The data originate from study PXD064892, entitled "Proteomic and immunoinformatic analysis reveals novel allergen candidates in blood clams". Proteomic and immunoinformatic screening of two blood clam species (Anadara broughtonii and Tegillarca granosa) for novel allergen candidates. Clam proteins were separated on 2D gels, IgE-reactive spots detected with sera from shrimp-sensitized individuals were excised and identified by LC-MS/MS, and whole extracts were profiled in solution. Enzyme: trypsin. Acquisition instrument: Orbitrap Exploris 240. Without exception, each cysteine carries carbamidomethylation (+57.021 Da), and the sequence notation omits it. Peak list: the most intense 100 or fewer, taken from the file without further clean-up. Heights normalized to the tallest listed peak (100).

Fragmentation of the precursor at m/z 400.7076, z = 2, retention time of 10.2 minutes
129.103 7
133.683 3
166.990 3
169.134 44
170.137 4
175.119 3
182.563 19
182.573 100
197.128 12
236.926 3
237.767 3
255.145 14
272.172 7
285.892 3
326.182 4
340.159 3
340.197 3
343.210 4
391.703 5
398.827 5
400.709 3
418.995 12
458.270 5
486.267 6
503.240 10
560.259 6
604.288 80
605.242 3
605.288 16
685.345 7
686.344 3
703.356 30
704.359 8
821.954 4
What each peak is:
175.12 y1 +R
343.21 y3 +PA
503.24 y4 +C
703.36 y6 +LS
326.18 y3-NH3
685.35 y6-H2O
391.70 p-H2O++
400.71 p++
686.34 y6-H2O isotope
704.36 y6 isotope
Peptide call: PLSCPAR, low or VPTCPAR, very low or PVTCPAR, very low
Observed mass: 799.401 Da